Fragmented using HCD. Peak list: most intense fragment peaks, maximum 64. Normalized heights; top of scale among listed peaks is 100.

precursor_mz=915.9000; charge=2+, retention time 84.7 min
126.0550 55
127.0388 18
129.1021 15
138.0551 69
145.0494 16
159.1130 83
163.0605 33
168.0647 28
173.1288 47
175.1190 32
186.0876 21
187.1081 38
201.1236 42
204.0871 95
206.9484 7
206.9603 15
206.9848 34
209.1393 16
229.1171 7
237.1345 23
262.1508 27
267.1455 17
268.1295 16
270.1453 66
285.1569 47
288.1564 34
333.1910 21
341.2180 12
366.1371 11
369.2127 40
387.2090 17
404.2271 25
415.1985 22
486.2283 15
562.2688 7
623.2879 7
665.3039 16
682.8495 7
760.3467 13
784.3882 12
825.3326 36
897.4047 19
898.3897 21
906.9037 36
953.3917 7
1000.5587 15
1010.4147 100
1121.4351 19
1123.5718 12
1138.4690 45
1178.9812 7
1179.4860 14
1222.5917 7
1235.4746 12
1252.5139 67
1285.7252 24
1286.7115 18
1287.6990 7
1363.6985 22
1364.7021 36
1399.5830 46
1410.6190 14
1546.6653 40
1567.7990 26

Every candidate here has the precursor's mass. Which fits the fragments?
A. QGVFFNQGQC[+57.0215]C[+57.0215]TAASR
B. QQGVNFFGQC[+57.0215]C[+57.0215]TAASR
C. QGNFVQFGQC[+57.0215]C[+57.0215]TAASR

QGVFFNQGQC[+57.0215]C[+57.0215]TAASR (A).

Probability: 0.99
Fragment assignments:
- y1, 175.12
- b2, 186.09
- y2, 262.15
- b3-H2O, 267.15
- b3-NH3, 268.13
- b3, 285.16
- y3, 333.19
- y4, 404.23
- b4-NH3, 415.20
- b5-NH3, 562.27
- y6, 665.30
- y7, 825.33
- precursor-H2O^2, 906.90
- y8, 953.39
- y9, 1010.41
- y10-NH3, 1121.44
- y10, 1138.47
- y11, 1252.51
- y12, 1399.58
- y13, 1546.67